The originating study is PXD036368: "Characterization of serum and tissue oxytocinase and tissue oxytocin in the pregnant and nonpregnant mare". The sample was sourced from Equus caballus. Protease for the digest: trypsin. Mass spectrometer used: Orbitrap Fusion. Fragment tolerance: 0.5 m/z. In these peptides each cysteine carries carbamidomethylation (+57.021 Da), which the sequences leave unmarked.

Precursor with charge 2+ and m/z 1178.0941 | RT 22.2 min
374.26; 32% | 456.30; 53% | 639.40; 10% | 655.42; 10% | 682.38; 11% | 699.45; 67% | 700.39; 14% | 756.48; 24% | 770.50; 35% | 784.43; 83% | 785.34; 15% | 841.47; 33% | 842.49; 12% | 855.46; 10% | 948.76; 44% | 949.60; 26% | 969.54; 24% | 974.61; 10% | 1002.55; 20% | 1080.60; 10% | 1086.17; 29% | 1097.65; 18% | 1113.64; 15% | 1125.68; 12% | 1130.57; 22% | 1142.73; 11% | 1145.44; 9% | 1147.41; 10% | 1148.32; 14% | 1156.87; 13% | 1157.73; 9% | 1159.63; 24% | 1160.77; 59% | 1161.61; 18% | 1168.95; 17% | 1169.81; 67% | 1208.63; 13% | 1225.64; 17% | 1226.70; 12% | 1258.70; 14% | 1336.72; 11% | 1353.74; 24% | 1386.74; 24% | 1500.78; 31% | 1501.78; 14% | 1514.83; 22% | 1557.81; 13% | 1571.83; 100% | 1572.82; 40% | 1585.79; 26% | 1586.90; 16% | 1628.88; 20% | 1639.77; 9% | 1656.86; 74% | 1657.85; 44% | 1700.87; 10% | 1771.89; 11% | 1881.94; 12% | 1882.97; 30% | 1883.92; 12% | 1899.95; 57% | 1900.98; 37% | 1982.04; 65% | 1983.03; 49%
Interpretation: ALRDQAEAFQQQQAAPVEGAAR (99%)
PTMs: none
Elemental formula: C99H159N33O34
Monoisotopic mass: 2354.1727 Da
Precursor mass error: +0.4 ppm
Share of listed intensity explained: 81%
Bonds covered: 15 of 21
Protein match: Spectrin alpha, erythrocytic 1 (SPTA1, F6ZK25)
Species: Equus caballus
Order taken from the database: R3-D4, P16-E18, G19-R22
Fragment annotation: 374.26 -> y4, 456.30 -> b4, 655.42 -> b6, 682.38 -> y7-NH3, 699.45 -> y7, 700.39 -> y7 M+1, 756.48 -> a7, 770.50 -> y8, 784.43 -> b7, 785.34 -> b7 M+1, 841.47 -> y9, 842.49 -> y9 M+1, 855.46 -> b8, 969.54 -> y10, 974.61 -> a9, 1002.55 -> b9, 1080.60 -> y11-NH3, 1086.17 -> y20^2, 1097.65 -> y11, 1113.64 -> b10-NH3, 1130.57 -> b10, 1142.73 -> y21^2, 1168.95 -> prec-H2O^2, 1208.63 -> y12-NH3, 1225.64 -> y12, 1226.70 -> y12 M+1, 1258.70 -> b11, 1336.72 -> y13-NH3, 1353.74 -> y13, 1386.74 -> b12, 1500.78 -> y14, 1501.78 -> y14 M+1, 1514.83 -> b13, 1557.81 -> a14, 1571.83 -> y15, 1572.82 -> y15 M+1, 1585.79 -> b14, 1586.90 -> b14 M+1, 1628.88 -> a15, 1639.77 -> b15-NH3, 1656.86 -> b15, 1657.85 -> b15 M+1, 1700.87 -> y16, 1771.89 -> y17, 1881.94 -> y18-H2O, 1882.97 -> y18-NH3, 1883.92 -> y18-NH3 M+1, 1899.95 -> y18, 1900.98 -> y18 M+1, 1982.04 -> b18, 1983.03 -> b18 M+1